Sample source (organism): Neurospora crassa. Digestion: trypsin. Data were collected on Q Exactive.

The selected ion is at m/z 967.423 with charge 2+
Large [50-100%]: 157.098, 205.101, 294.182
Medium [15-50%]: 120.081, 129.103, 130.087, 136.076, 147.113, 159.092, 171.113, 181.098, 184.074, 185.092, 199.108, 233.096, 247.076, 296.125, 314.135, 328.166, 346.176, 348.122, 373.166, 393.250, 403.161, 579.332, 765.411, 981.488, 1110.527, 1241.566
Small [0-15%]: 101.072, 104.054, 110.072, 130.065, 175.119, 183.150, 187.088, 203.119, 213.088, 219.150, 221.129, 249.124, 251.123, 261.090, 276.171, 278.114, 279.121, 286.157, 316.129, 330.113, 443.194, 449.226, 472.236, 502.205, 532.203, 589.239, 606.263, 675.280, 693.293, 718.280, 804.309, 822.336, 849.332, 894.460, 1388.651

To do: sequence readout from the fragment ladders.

For the precursor at m/z 967.423 in charge state 2+, the neutral mass is 1932.831 Da.

y series, reading in from the C-terminus, initial value water plus a proton (19.018):
y1 147.113: +128.095 = K
y2 294.182: +147.069 = F
y3 393.250: +99.068 = V
y4 579.332: +186.082 = W
y5 765.411: +186.079 = W
y6 894.460: +129.049 = E
y7 981.488: +87.028 = S
y8 1110.527: +129.039 = E
y9 1241.566: +131.039 = M
y10 1388.651: +147.085 = F
What remains between the final y ion and the whole peptide (MH+)? 545.19 = residues left unassigned

Starting from a proton (1.007), the b series reads from the N-terminus:
b2 233.096: +232.089 = a gap that may be M + T (this step gives no order)
b3 348.122: +115.026 = D
b ion 693.293: +345.171 = residues left unassigned

Joining the ladders at b 348.122 and y 1388.651: 198.07 = residues left unassigned

These steps get as far as [232.089]D[198.07]FMESEWWVFK, leaving the gaps open.

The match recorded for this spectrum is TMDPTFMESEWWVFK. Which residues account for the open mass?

Gap 232.089 -> TM (232.088)
Gap 198.07 -> PT (198.100)
The whole peptide comes to 1932.843 Da, against 1932.831 measured.

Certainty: very high
What each peak is: 205.101: a2 | 294.182: y2 | 120.081: imm F | 181.098: int PT-H2O | 296.125: int DPT-H2O | 159.092: imm W | 348.122: b3 | 129.103: y1-H2O | 147.113: y1 | 199.108: int PT | 171.113: int PT-CO | 233.096: b2 | 579.332: y4 | 393.250: y3 | 328.166: int PTF-H2O | 314.135: int DPT | 346.176: int PTF | 403.161: int SEW | 130.087: y1-NH3 | 185.092: int DP-CO | 765.411: y5 | 981.488: y7 | 373.166: int WW | 1241.566: y9 | 247.076: int MD | 1110.527: y8 | 213.088: int DP | 221.129: int TF-CO | 589.239: int SEWW | 249.124: int TF | 104.054: imm M | 276.171: y2-H2O | 606.263: int PTFME | 261.090: int ME | 286.157: int WV | 472.236: int WWV | 316.129: int EW | 532.203: int ESEW | 693.293: b6 | 1388.651: y10 | 675.280: b6-H2O | 894.460: y6 | 330.113: b3-H2O